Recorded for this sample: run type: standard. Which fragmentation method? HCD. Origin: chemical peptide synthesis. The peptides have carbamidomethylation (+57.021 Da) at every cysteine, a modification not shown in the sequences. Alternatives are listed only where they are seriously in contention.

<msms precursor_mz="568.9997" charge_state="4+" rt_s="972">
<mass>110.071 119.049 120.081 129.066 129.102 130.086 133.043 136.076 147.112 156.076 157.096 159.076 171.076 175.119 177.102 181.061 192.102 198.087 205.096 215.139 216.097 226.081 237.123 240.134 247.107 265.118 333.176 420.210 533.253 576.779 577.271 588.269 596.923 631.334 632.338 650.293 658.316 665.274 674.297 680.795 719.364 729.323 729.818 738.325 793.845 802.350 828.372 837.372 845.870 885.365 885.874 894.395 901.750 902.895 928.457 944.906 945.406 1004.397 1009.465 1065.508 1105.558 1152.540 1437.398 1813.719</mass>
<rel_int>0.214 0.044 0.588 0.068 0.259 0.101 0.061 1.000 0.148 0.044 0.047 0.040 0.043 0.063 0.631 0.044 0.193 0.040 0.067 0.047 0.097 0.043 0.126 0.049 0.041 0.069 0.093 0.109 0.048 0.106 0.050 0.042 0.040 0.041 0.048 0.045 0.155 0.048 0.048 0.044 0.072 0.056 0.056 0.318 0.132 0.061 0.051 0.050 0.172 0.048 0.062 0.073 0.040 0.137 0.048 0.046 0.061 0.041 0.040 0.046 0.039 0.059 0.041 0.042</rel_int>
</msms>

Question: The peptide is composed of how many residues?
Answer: A total of 19 residues.

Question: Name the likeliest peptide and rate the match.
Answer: {"GFYTNSQCYSHQRSHSGEK": "99%"}

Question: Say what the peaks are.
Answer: 110.071: immonium H; 120.081: immonium F; 129.102: y1-H2O; 130.086: y1-NH3; 133.043: immonium C(cam); 136.076: immonium Y; 147.112: y1; 177.102: a2; 198.087: int. TN-H2O; 205.096: b2; 216.097: int. TN; 237.123: int. YT-CO; 247.107: int. YT-H2O; 265.118: int. YT; 333.176: y3; 420.210: y4; 533.253: y9(2+); 576.779: y10(2+); 658.316: y11(2+); 729.323: y12-H2O(2+); 729.818: y12-NH3(2+); 738.325: y12(2+); 793.845: y13-NH3(2+); 802.350: y13(2+); 837.372: y14-NH3(2+); 845.870: y14(2+); 894.395: y15-NH3(2+); 902.895: y15(2+); 928.457: y8; 944.906: y16-NH3(2+); 945.406: y16-NH3(2+)+i; 1065.508: y9; 1152.540: y10

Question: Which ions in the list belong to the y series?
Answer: y1, y3, y4, y8, y9, y10, y11, y12, y13, y14 and y15.

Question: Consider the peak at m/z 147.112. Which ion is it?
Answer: m/z 147.112 is identified as y1, representing the last residue (K), charge 1+.